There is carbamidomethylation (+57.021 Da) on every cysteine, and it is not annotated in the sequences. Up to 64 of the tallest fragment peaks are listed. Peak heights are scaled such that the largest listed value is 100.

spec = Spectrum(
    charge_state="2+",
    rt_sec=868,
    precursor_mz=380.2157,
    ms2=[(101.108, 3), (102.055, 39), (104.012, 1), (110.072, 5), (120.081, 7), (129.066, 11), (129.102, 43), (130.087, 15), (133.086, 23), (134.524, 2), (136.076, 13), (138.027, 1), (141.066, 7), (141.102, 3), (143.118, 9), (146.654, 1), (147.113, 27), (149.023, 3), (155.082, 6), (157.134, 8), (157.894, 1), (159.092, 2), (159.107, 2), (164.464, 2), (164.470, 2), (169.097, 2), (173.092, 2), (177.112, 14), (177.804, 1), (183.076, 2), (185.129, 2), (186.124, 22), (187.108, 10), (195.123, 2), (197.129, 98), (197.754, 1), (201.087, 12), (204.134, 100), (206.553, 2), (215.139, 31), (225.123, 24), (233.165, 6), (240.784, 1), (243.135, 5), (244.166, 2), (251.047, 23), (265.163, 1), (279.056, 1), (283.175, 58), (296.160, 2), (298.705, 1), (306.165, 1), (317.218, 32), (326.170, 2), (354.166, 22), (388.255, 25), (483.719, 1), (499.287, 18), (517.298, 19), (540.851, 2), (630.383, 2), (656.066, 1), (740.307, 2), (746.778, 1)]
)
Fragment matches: 147.11 y1 +K; 204.13 y2 +G; 317.22 y3 +L; 388.26 y4 +A; 517.30 y5 +E; 630.38 y6 +L; 243.14 b2 +EL; 129.10 y1-H2O; 130.09 y1-NH3; 186.12 y2-H2O; 187.11 y2-NH3; 499.29 y5-H2O; 225.12 b2-H2O; 354.17 b3-H2O; 102.06 a1; 215.14 a2; 157.13 internal-AL-CO; 173.09 internal-EA-CO; 183.08 internal-EA-H2O; 185.13 internal-AL; 201.09 internal-EA; 101.11 K immonium
Peptide: ELEALGK
ID confidence: 0.70
Close rivals: EIEAIGK (prob. 0.30)
The sequence fits with Ile and with Leu.
Observed mass: 758.417 Da

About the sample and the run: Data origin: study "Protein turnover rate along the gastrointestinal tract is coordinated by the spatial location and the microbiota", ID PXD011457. Organism(s): Mus musculus. Recorded for this sample: fraction: SAX fraction pH 3. The peptides result from digestion with trypsin. Dissociation method: HCD.